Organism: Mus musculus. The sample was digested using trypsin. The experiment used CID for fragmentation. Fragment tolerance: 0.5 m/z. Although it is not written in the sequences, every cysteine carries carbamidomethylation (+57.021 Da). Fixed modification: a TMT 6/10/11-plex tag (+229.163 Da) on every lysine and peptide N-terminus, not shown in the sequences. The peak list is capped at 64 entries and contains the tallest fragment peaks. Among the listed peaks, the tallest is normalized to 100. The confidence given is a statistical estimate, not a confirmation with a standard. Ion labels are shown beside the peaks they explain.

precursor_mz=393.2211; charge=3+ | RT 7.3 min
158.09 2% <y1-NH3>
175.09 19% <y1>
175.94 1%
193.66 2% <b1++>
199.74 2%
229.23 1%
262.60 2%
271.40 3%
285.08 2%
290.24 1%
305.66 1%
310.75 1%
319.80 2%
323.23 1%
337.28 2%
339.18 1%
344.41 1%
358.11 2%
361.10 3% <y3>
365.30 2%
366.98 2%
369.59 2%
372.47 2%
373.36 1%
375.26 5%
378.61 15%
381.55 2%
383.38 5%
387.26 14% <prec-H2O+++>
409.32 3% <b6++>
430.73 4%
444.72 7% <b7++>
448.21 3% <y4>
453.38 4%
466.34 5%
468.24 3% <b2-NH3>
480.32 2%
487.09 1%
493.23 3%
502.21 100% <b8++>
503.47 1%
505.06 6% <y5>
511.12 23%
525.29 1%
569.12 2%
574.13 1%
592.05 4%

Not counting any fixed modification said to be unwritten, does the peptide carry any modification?
Negative.

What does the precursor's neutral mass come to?
The calculation (m/z − 1.00728) × 3 returns 1176.641 Da.

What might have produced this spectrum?
RVTSGSADR [98%]

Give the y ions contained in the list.
y1, y3, y4 and y5.

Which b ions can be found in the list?
b1, b6, b7 and b8.

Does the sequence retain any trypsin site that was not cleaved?
1, on the C-terminal side of R1.

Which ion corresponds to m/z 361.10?
The peak at m/z 361.10 belongs to y3, i.e. the last 3 residues (ADR), charge 1+.